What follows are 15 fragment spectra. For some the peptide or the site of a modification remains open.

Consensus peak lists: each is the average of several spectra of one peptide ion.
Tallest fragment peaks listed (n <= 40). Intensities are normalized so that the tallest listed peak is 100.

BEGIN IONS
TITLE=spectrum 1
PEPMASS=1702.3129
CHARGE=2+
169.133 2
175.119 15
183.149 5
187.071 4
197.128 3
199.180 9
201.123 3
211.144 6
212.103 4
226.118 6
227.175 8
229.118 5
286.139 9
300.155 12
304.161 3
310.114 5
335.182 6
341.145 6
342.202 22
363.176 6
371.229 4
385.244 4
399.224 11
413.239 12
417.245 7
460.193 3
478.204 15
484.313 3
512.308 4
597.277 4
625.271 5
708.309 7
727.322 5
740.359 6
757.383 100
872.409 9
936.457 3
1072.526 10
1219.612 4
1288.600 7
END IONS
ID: ILDAVPAGHDFTPLMTC[Carbamidomethyl]YLTDSLDPNELER
Match probability: 90%
Alternative assignments: n/a
Modified residues: carbamidomethylation on C17
Molecular formula: C149H231N37O50S2
Calculated monoisotopic mass: 3402.6112 Da
Cleavages seen: 11 of 29
Fragment matches: 169.133: internal-VP-CO, 175.119: y1+, 183.149: internal-PL-CO, 187.071: internal-DA, 197.128: internal-VP, 199.180: a2+, 201.123: internal-SL, 211.144: internal-PL, 212.103: internal-PN, 226.118: internal-PAG, 227.175: b2+, 229.118: internal-LD, 286.139: internal-DAV, 300.155: internal-LDA, 304.161: y2+, 310.114: internal-GHD, 341.145: internal-PNE, 342.202: b3+, 363.176: internal-PAGH, 385.244: a4+, 399.224: internal-LDAV, 413.239: b4+, 417.245: y3+, 478.204: internal-PAGHD, 484.313: a5+, 512.308: b5+, 625.271: internal-PAGHDF, 740.359: y6-NH3+, 757.383: y6+, 872.409: y7+, 1072.526: y9+, 1219.612: b12-H2O+, 1288.600: y11+

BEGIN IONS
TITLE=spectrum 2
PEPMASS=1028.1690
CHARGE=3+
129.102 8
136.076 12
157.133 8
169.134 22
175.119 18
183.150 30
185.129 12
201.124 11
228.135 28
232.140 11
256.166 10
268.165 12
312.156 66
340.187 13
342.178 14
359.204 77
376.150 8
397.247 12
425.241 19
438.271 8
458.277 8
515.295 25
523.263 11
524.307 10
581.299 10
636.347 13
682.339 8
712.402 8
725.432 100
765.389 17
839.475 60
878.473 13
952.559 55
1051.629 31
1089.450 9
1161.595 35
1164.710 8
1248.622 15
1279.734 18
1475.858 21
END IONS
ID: IN[Deamidated]PIEDM[Oxidation]PYDEN[Deamidated]GTPVDIVLNPLGVPSR
Match probability: 90%
Alternative assignments: n/a
Modified residues: deamidation on N2, oxidation on M7 and deamidation on N12
Molecular formula: C135H212N32O48S
Calculated monoisotopic mass: 3081.4852 Da
Cleavages seen: 11 of 27
Fragment matches: 136.076: immonium Y, 175.119: y1+, 201.124: a2+, 228.135: internal-LN, 268.165: internal-PLG, 312.156: internal-PVD, 340.187: internal-PIE, 342.178: y3-NH3+, 359.204: y3+, 376.150: internal-PYD, 425.241: internal-PVDI, 438.271: internal-LNPL, 458.277: y4+, 515.295: y5+, 524.307: internal-PVDIV, 725.432: y7+, 839.475: y8+, 952.559: y9+, 1051.629: y10+, 1164.710: y11+, 1279.734: y12+, 1475.858: y14+

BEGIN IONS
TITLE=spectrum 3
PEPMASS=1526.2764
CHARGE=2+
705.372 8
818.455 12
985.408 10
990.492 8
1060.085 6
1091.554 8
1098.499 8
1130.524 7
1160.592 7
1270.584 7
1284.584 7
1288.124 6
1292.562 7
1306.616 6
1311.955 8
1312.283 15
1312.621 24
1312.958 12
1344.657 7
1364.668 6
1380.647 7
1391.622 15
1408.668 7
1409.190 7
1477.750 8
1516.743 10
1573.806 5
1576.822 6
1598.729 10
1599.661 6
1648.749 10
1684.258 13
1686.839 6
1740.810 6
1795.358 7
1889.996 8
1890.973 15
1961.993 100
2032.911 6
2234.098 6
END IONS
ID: KFN[Deamidated]QLATEIDNTVVLC[Carbamidomethyl]ISADLPFAQSR
Match probability: 70%
Alternative assignments: KFNQLATEIDN[Deamidated]TVVLC[Carbamidomethyl]ISADLPFAQSR, 20%
These differ only in where the modification sits.
Fragment matches, taking the likeliest candidate: 705.372: y6+, 818.455: y7+, 1091.554: y10+, 1364.668: y12+, 1477.750: y13+, 1576.822: y14+, 1890.973: y17+, 2234.098: b20+

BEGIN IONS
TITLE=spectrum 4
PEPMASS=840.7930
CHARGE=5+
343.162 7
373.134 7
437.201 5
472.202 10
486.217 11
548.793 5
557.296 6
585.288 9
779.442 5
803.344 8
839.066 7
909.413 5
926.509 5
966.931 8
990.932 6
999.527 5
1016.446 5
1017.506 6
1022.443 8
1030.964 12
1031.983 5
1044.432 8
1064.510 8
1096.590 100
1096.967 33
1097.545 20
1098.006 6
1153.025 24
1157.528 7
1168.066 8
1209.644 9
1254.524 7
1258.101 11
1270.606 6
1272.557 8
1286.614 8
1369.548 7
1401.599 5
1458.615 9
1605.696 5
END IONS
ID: IIGATAHYVN[Deamidated]DN[Deamidated]LDEGPIIMQDVIHVDHTYTAEDMMR
Match probability: 90%
Alternative assignments: n/a
Modified residues: deamidation on N10 and deamidation on N12
Molecular formula: C181H279N47O62S3
Calculated monoisotopic mass: 4198.9286 Da
Cleavages seen: 11 of 36
Fragment matches: 343.162: internal-QDV, 437.201: y3+, 803.344: y13++, 839.066: y21+++, 909.413: y15++, 926.509: b9+, 966.931: y16++, 1022.443: y17-NH3++, 1030.964: y17++, 1153.025: y19++, 1254.524: y10+, 1258.101: y21++, 1286.614: y22++, 1369.548: y11+, 1605.696: y13+

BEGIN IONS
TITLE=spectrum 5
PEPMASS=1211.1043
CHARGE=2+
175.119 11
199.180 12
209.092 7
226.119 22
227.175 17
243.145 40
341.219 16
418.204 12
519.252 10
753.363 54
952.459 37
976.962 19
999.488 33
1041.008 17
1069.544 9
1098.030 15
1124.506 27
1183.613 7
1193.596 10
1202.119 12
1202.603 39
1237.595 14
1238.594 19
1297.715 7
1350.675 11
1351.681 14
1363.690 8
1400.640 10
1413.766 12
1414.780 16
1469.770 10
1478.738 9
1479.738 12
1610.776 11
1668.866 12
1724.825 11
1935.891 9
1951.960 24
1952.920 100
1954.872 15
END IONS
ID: ILNKPMN[Deamidated]MQLLGDAQPHTGGER
Match probability: 95%
Alternative assignments: n/a
Modified residues: deamidation on N7
Molecular formula: C102H169N31O33S2
Calculated monoisotopic mass: 2420.1940 Da
Cleavages seen: 13 of 21
Fragment matches: 175.119: y1+, 199.180: a2+, 226.119: internal-QP, 227.175: b2+, 243.145: internal-NK, 341.219: b3+, 418.204: y4+, 519.252: y5+, 753.363: y7+, 952.459: y9+, 976.962: y18++, 1041.008: y19++, 1098.030: y20++, 1124.506: y11+, 1202.119: parent-H2O++, 1202.603: parent-NH3++, 1237.595: y12+, 1238.594: y12+ M+1, 1297.715: b11+, 1350.675: y13+, 1351.681: y13+ M+1, 1469.770: b13+, 1478.738: y14+, 1479.738: y14+ M+1, 1668.866: b15+, 1724.825: y16+, 1935.891: y18-NH3+, 1952.920: y18+

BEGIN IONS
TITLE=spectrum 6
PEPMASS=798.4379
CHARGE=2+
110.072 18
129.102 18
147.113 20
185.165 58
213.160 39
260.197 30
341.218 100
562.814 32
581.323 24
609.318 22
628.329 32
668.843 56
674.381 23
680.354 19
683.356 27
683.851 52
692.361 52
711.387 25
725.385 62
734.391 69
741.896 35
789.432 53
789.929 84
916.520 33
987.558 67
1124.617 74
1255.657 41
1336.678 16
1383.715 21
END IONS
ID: IVQMHANKREEIK
Match probability: 99%
Alternative assignments: n/a
Modified residues: none
Molecular formula: C68H118N22O20S
Calculated monoisotopic mass: 1594.8613 Da
Cleavages seen: 9 of 12
Fragment matches: 110.072: immonium H, 129.102: y1-H2O+, 147.113: y1+, 185.165: a2+, 213.160: b2+, 260.197: y2+, 341.218: b3+, 562.814: y9++, 581.323: a5+, 609.318: b5+, 628.329: y10++, 668.843: b11++, 674.381: y5+, 680.354: b6+, 683.356: y11-H2O++, 683.851: y11-NH3++, 692.361: y11++, 725.385: b12++, 741.896: y12++, 789.432: parent-H2O++, 789.929: parent-NH3++, 916.520: y7+, 987.558: y8+, 1124.617: y9+, 1255.657: y10+, 1336.678: b11+, 1383.715: y11+

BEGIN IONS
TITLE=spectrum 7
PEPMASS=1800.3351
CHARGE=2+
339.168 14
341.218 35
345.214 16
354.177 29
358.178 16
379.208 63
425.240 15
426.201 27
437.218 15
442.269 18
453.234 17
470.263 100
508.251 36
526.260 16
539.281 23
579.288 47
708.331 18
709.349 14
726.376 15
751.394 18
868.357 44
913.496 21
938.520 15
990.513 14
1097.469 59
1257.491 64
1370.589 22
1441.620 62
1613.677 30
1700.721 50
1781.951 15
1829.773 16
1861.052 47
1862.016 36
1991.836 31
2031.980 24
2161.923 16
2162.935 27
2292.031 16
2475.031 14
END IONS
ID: IINEISPAAN[Deamidated]TALEGLYQSGDALC[Carbamidomethyl]TQC[Carbamidomethyl]EAEGFR
Match probability: 98%
Alternative assignments: n/a
Modified residues: deamidation on N10, carbamidomethylation on C24 and carbamidomethylation on C27
Molecular formula: C152H239N41O56S2
Calculated monoisotopic mass: 3598.6556 Da
Cleavages seen: 15 of 32
Fragment matches: 341.218: b3+, 379.208: y3+, 442.269: a4+, 453.234: b4-NH3+, 470.263: b4+, 508.251: y4+, 579.288: y5+, 708.331: y6+, 868.357: y7+, 1097.469: y9+, 1257.491: y10+, 1370.589: y11+, 1441.620: y12+, 1613.677: y14+, 1700.721: y15+, 1991.836: y17+, 2161.923: y19+, 2162.935: y19+ M+1

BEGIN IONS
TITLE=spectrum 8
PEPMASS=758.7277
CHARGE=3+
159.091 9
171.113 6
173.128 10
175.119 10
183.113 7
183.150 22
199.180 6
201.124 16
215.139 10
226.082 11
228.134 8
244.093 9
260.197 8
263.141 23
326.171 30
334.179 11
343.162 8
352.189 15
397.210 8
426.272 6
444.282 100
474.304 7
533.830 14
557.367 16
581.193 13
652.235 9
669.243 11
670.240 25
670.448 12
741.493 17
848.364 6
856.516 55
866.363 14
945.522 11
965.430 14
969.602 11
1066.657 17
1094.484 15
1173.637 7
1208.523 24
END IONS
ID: IN[Deamidated]TQC[Carbamidomethyl]TFVENPLDALIPSLK
Match probability: 95%
Alternative assignments: n/a
Modified residues: deamidation on N2 and carbamidomethylation on C5
Molecular formula: C101H164N24O33S
Calculated monoisotopic mass: 2273.1613 Da
Cleavages seen: 11 of 19
Fragment matches: 201.124: a2+, 226.082: internal-EN-H2O, 244.093: internal-EN, 260.197: y2+, 326.171: internal-PLD, 343.162: internal-VEN, 397.210: internal-PLDA, 426.272: y4-H2O+, 444.282: y4+, 533.830: y10++, 557.367: y5+, 670.448: y6+, 741.493: y7+, 848.364: b7-H2O+, 856.516: y8+, 866.363: b7+, 965.430: b8+, 969.602: y9+, 1066.657: y10+, 1094.484: b9+, 1208.523: b10+

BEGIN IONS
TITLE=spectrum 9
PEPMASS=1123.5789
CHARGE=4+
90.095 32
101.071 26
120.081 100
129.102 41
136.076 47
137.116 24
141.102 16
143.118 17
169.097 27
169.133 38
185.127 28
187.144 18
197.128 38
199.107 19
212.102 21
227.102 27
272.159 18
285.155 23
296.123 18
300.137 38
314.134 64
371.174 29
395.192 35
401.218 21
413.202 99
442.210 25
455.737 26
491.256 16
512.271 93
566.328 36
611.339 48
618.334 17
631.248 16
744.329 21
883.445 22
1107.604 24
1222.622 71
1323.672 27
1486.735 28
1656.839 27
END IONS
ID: ICGGAENVVKTETQQTFVN[Deamidated]GLLGFITLGIYTPLEARVYC[Carbamidomethyl]SK
Match probability: 60%
Alternative assignments: n/a
Fragment matches: 101.071: immonium Q, 120.081: immonium F, 129.102: y1-H2O+, 136.076: immonium Y, 272.159: internal-TLG, 744.329: b8+, 883.445: y7+, 1222.622: y10+, 1323.672: y11+, 1486.735: y12+, 1656.839: y14+

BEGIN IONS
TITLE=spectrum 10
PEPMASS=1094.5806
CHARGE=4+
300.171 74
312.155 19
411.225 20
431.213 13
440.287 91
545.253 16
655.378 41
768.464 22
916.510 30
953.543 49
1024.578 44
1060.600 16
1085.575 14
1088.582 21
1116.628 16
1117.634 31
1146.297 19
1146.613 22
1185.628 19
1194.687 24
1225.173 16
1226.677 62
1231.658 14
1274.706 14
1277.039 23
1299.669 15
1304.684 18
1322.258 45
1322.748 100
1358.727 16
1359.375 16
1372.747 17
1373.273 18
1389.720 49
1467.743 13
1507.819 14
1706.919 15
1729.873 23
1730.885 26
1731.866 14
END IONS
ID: IWMN[Deamidated]PN[Deamidated]ELN[Deamidated]KFQLTPVDVITAIKAQNAQVAAGQLGGTPPVK
Match probability: 65%
Alternative assignments: IWMNPN[Deamidated]ELN[Deamidated]KFQLTPVDVITAIKAQN[Deamidated]AQVAAGQLGGTPPVK, 20%
These differ only in where the modification sits.
Fragment matches, taking the likeliest candidate: 300.171: b2+, 312.155: internal-PVD, 411.225: internal-PVDV, 431.213: b3+, 440.287: y4+, 655.378: y7+, 768.464: y8+, 953.543: y10+, 1024.578: y11+, 1060.600: y22++, 1194.687: y13+, 1322.258: y27++, 1322.748: y14+, 1359.375: y39+++, 1507.819: y16+, 1706.919: y18+, 1731.866: b32-NH3++

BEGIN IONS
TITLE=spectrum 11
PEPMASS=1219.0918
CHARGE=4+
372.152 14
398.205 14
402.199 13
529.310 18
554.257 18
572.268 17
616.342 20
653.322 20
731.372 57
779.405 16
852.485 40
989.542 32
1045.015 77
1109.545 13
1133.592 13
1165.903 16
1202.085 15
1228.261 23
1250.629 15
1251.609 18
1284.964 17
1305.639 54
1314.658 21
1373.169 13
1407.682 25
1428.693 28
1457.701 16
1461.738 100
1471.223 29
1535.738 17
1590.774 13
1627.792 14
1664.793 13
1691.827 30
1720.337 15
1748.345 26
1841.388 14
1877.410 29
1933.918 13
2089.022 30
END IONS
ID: ISNSTSPTSFVAWGGGAGTTHLNVQWQPSGGVTEPGSSGSPIYSPEKR
Match probability: 90%
Alternative assignments: n/a
Modified residues: none
Molecular formula: C213H322N60O72
Calculated monoisotopic mass: 4872.3380 Da
Cleavages seen: 16 of 47
Fragment matches: 398.205: internal-PSGGV, 402.199: b4+, 529.310: y4+, 572.268: b6-H2O+, 616.342: y5+, 731.372: y14++, 779.405: y6+, 989.542: y8+, 1045.015: y21++, 1133.592: y10+, 1165.903: y35+++, 1202.085: y23++, 1251.609: y37+++, 1428.693: y42+++, 1457.701: y43+++, 1461.738: y14+, 1590.774: y15+, 1691.827: y16+, 1748.345: y35++, 1841.388: y36++, 1933.918: b40-H2O++, 2089.022: y21+

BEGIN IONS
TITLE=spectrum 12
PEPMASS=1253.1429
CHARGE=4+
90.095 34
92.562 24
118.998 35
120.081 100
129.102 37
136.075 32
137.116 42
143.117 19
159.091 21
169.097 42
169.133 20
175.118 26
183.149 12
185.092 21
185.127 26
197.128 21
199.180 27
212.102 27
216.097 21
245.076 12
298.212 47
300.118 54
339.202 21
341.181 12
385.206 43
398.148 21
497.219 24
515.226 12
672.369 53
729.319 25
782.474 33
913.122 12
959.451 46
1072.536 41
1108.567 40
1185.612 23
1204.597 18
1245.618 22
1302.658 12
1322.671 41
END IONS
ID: IIAVASNIPSDIVPDCTVVDLSGQILC[Carbamidomethyl]PGFIDQHVHLIGGGGEAGPTTR
Match probability: 60%
Alternative assignments: n/a
Fragment matches: 120.081: immonium F, 175.118: y1+, 199.180: a2+, 298.212: b3+, 300.118: internal-PSD, 782.474: b8+, 959.451: y11+, 1072.536: y12+, 1108.567: y22++, 1185.612: y13+, 1322.671: y14+

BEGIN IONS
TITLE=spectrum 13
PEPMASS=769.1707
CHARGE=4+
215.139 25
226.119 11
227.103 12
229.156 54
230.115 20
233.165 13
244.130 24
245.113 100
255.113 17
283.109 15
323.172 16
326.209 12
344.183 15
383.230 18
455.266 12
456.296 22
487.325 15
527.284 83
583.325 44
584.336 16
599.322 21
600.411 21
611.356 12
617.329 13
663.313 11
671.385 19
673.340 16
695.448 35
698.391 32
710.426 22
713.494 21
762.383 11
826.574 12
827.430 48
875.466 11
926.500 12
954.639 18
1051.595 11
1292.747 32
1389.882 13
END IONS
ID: IFSGSYAEN[Deamidated]AAFNPTLPPLQGALILLNLK
Match probability: 30%
Alternative assignments: IFSGSYAENAAFN[Deamidated]PTLPPLQGALILLNLK, 30%
These differ only in where the modification sits.
Fragment matches, taking the likeliest candidate: 233.165: a2+, 487.325: y4+, 600.411: y5+, 695.448: y13++, 713.494: y6+, 826.574: y7+, 954.639: y9+, 1389.882: y13+

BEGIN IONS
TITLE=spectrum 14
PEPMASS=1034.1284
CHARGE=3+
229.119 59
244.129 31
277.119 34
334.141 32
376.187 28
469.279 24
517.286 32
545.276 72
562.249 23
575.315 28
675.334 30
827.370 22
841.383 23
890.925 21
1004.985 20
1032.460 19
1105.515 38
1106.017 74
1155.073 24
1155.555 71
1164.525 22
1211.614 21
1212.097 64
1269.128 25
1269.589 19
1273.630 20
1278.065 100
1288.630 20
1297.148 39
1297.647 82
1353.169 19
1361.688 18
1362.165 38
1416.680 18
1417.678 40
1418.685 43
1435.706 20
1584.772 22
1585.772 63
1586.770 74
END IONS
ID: KDAMVPMGGLLC[Carbamidomethyl]M[Oxidation]KDNSFFDVYTEC[Carbamidomethyl]R
Match probability: 55%
Alternative assignments: n/a
Fragment matches: 244.129: b2+, 517.286: a5+, 545.276: b5+, 827.370: y6+, 1164.525: y19++, 1273.630: b12+

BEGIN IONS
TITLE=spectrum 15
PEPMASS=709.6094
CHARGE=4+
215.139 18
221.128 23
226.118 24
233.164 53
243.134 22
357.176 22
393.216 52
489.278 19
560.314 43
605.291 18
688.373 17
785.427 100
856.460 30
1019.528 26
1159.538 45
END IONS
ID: IENTFLSEDQVDQLALYAPQATVNR
Match probability: 90%
Alternative assignments: n/a
Modified residues: none
Molecular formula: C124H195N33O43
Calculated monoisotopic mass: 2834.4087 Da
Cleavages seen: 9 of 24
Fragment matches: 215.139: a2+, 226.118: internal-PQ, 243.134: b2+, 357.176: b3+, 393.216: y7++, 489.278: y4+, 560.314: y5+, 605.291: b5+, 688.373: y6+, 785.427: y7+, 856.460: y8+, 1019.528: y9+

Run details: The sample comes from Escherichia coli. Method used for fragmentation: HCD.